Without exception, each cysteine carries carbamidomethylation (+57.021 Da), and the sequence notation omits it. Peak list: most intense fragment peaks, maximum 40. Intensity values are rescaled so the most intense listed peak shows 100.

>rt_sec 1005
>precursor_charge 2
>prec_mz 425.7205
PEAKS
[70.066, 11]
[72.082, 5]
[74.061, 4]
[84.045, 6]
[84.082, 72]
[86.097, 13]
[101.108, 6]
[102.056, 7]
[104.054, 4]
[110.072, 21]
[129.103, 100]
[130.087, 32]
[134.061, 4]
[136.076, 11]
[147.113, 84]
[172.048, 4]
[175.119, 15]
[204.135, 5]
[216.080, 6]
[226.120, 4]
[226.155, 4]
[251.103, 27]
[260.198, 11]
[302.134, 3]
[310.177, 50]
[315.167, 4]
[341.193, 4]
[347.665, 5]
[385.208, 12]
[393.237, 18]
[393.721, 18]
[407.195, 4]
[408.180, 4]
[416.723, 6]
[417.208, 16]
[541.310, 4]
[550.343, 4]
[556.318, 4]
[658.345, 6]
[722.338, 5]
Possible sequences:
- KADM(ox)ELK	0.99
Mods: oxidation on M4
Mass error: -0.2 ppm
Matched intensity: 63%
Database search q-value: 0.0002
Protein match: Light harvesting complex protein (LHCP34, D7FWB9)
Precursor neutral mass: 849.426 Da
Order not fixed by the main ion series: A2-D3, M4-E5
Fragment ions: immonium E-H2O at 84.045; immonium K-NH3 at 84.082; immonium L/I at 86.097; a1+ at 101.108; immonium E at 102.056; immonium M at 104.054; y1-H2O+ at 129.103; y1-NH3+ at 130.087; y1+ at 147.113; y2+ at 260.198; b3+ at 315.167; parent-CH4SO++ at 393.721; parent-H2O++ at 416.723; parent-NH3++ at 417.208; y6-CH4SO+ at 658.345; y6+ at 722.338

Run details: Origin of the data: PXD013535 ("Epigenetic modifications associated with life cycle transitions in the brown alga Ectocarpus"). The sample was taken from Ectocarpus siliculosus. Histones acid-extracted from isolated nuclei, TCA-precipitated, separated on 14% SDS-PAGE; bands excised and digested with trypsin/LysC (or chymotrypsin, ArgC, elastase); nanoLC-MS/MS on Q Exactive HF-X or TripleTOF 6600, Mascot search. The sample: strain: Ec32; material: histones from isolated nuclei; extract: acid-extracted histones, SDS-PAGE gel band, protease digest. Proteins were proteolysed with trypsin. Mass spectrometer: Q Exactive HF-X. Fragmentation method: HCD.